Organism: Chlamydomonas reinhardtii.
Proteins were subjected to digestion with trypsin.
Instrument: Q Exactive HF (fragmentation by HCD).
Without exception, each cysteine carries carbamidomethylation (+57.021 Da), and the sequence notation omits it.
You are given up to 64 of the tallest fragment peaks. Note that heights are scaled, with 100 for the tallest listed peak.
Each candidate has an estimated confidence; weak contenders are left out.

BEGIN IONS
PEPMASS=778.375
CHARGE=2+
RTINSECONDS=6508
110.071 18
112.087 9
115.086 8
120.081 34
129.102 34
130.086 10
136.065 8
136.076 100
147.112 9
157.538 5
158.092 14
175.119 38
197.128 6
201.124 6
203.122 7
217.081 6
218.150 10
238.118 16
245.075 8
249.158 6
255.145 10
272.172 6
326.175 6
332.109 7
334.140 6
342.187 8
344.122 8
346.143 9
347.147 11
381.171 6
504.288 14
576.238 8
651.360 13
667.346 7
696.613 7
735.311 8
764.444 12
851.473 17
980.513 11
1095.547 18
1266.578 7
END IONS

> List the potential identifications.
(pyro)-QSYVDESLFGGSKR
How sure: almost certain

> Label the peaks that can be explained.
175.119 → y1 +R
504.288 → y5
651.360 → y6 +F
764.444 → y7 +L
851.473 → y8 +S
980.513 → y9 +E
1095.547 → y10 +D
576.238 → b5
158.092 → y1-NH3
344.122 → b3-H2O
334.140 → a3
201.124 → int(SL)
217.081 → int(ES)
245.075 → int(DE)
332.109 → int(DES)
112.087 → imm(R-NH3)
120.081 → imm(F)
136.076 → imm(Y)

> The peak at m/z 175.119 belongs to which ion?
Assignment for m/z 175.119: y1, i.e. the last residue (R), charge 1+.

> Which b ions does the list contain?
b5.

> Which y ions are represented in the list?
y1, y5, y6, y7, y8, y9 and y10.